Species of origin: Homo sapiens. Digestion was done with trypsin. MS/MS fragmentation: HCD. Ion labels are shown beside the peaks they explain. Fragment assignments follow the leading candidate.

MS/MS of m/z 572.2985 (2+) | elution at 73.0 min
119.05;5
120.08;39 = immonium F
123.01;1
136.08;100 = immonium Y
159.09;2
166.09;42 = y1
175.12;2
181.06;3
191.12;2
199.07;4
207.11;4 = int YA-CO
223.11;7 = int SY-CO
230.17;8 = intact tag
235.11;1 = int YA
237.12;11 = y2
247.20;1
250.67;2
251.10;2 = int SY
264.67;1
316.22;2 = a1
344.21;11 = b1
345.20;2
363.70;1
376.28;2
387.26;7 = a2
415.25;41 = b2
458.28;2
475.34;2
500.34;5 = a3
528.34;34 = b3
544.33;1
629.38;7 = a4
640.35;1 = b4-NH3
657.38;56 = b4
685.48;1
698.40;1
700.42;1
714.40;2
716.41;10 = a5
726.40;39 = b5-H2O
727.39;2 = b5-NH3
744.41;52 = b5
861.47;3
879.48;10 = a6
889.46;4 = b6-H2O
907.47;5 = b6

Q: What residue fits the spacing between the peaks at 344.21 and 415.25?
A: The match is alanine (A): gap 71.04, residue mass 71.04.

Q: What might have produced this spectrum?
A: [TMT6plex]-NALESYAF (almost certain)

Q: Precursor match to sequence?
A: The deviation from the calculated m/z of 572.2978 is +1.2 ppm.

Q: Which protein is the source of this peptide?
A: Heat shock 70 kDa protein 1-like (HSPA1L, P34931), residues 542 to 549; it is shared, with other genes numbering 1.